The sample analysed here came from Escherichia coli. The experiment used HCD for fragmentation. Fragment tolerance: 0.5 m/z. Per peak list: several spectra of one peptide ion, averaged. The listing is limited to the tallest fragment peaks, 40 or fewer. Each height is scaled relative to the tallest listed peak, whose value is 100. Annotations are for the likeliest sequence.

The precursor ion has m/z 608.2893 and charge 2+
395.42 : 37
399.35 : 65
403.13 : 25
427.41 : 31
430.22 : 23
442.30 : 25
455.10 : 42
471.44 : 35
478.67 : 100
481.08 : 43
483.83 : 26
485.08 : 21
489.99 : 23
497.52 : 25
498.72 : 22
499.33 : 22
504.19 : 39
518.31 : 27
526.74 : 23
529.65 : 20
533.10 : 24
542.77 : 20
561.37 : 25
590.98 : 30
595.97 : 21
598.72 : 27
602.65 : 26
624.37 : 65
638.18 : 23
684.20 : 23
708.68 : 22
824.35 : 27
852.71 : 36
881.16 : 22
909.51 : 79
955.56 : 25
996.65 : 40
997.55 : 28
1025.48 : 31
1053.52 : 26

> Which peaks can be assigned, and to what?
399.35 -> b3, 624.37 -> b5, 852.71 -> b9, 909.51 -> b10, 996.65 -> b11, 1053.52 -> b12, 955.56 -> y12-18, 997.55 -> b11 isotope

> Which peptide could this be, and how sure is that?
IERPQGGGGGSGSG (near certain, 99%)

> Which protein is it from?
UPF0229 protein YeaH (yeaH, P76235), residues 88 to 101.

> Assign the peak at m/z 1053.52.
m/z: 1053.52 | Ion: b12 | Description: the first 12 residues (IERPQGGGGGSG), charge 1+

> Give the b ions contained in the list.
b3, b5, b9, b10, b11 and b12.